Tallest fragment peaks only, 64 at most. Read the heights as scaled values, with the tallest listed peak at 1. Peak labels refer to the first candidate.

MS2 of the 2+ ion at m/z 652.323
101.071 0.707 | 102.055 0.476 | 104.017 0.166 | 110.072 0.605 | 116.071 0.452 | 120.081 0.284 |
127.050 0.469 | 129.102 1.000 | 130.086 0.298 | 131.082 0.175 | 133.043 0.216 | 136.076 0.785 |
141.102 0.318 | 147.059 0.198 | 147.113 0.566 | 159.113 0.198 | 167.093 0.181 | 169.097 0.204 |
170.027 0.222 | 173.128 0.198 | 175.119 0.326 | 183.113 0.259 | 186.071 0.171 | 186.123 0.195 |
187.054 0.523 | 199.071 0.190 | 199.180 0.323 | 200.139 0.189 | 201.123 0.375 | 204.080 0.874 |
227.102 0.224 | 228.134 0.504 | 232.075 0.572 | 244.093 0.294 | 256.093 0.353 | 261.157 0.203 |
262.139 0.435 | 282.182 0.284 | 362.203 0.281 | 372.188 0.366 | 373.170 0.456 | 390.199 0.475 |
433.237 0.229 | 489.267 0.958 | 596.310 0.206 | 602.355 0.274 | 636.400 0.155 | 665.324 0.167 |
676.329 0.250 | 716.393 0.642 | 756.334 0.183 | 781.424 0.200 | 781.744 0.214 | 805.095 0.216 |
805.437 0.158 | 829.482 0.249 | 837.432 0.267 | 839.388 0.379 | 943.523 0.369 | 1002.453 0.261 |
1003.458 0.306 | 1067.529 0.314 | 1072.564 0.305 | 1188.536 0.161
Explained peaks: imm(Q) at 101.07; imm(E) at 102.06; y1-H2O at 129.10; y1-NH3 at 130.09; y1 at 147.11; a2 at 204.08; b2 at 232.08; y2 at 262.14; y3-H2O at 372.19; y3-NH3 at 373.17; y3 at 390.20; y4 at 489.27; y5 at 602.36; y6 at 716.39; y7 at 829.48; y8 at 943.52; y9 at 1072.56
Peptide: GC(+71.04)ENLNIVQDK 0.75

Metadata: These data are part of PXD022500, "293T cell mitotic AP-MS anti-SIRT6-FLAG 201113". Source species: Homo sapiens. Sample conditions: strain: HEK293T; material: cells; treatment: paclitaxel (mitotic arrest); time: mitosis; medium: DMEM with 10% fetal bovine serum; extract: anti-FLAG immunoprecipitation, in-gel digest. Cleaved with trypsin. Run on Q Exactive HF, fragmented with HCD.